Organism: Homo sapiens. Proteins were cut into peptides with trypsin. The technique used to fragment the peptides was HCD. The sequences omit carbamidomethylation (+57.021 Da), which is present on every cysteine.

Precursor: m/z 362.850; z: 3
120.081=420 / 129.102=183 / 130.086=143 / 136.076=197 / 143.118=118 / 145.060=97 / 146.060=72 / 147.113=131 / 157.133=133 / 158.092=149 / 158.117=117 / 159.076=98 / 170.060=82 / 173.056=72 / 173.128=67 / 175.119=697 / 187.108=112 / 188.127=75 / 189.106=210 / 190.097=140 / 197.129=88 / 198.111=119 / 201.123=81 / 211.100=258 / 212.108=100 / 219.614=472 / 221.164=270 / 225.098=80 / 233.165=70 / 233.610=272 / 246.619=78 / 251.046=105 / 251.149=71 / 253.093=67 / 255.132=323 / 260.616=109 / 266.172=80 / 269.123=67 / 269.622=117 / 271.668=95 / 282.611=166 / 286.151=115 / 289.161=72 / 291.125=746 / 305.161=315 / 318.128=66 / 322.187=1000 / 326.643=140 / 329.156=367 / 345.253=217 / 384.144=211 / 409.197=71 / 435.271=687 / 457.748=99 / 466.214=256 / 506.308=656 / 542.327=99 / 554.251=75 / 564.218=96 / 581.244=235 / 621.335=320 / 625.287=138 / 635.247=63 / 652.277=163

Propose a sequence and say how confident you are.
#1 (+43.01)-ERHDAIFR 99%

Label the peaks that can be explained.
F immonium 120.081 | a1 145.060 | y1-NH3 158.092 | b1 173.056 | y1 175.119 | b3-NH3++ 225.098 | b3++ 233.610 | int(HD) 253.093 | b4-NH3++ 282.611 | b4++ 291.125 | y2-NH3 305.161 | b5-NH3++ 318.128 | y2 322.187 | b5++ 326.643 | b2 329.156 | int(RHD) 409.197 | y3 435.271 | y7++ 457.748 | b3 466.214 | y4 506.308 | b4-NH3 564.218 | b4 581.244 | y5 621.335 | b5-NH3 635.247 | b5 652.277

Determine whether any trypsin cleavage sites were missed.
1 left uncut: after R2.

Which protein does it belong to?
Eukaryotic translation initiation factor 4 gamma 2 (EIF4G2, P78344), residues 72 to 79.

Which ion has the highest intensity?
m/z: 322.187 | Ion: y2 | Description: the last 2 residues (FR), charge 1+

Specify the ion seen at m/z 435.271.
The identity of the m/z 435.271 peak is y3: the last 3 residues (IFR), charge 1+.